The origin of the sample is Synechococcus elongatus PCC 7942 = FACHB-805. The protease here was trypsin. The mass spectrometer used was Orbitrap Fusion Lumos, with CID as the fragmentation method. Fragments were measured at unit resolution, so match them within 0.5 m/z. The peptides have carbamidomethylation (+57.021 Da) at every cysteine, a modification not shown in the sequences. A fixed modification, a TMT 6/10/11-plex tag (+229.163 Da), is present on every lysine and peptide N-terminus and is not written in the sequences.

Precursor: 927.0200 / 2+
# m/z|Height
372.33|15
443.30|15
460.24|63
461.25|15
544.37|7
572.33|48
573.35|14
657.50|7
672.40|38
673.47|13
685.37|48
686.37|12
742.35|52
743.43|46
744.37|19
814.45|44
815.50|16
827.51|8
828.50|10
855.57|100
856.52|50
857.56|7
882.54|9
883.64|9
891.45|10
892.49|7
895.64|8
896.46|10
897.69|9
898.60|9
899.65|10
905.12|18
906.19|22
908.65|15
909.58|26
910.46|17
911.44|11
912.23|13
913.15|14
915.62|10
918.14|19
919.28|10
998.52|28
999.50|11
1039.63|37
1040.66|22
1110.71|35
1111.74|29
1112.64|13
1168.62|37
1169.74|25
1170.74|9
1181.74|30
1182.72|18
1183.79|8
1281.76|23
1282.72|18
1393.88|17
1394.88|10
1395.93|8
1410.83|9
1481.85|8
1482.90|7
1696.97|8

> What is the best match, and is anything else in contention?
AAAELGLAIAAPDTSPR, very high

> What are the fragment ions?
855.57 = b7, 460.24 = y4, 742.35 = b6, 856.52 = b7 isotope, 685.37 = b5, 572.33 = b4, 743.43 = y7, 814.45 = y8, 672.40 = y6, 1168.62 = y12, 1039.63 = b9, 1110.71 = b10, 1181.74 = b11, 998.52 = y10, 909.58 = y9-H2O or b8-NH3, 1169.74 = y12 isotope, 1281.76 = y13, 1040.66 = b9 isotope, 918.14 = prec-H2O++, 744.37 = y7 isotope, 1182.72 = b11 isotope, 1282.72 = y13 isotope, 1393.88 = b13, 815.50 = y8 isotope, 372.33 = b2, 461.25 = y4 isotope, 443.30 = b3, 908.65 = b8-H2O, 573.35 = b4 isotope, 673.47 = y6 isotope, 686.37 = b5 isotope, 999.50 = y10 isotope, 1394.88 = b13 isotope, 1410.83 = y14, 898.60 = a8, 827.51 = a7, 1481.85 = y15, 544.37 = a4, 657.50 = a5, 1482.90 = y15 isotope

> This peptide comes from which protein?
S-formylglutathione hydrolase (Synpcc7942_0458, Q31R29), residues 68 to 84; the same sequence is also encoded elsewhere (other genes: 1).

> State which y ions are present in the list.
y4, y6, y7, y8, y10, y12, y13, y14 and y15.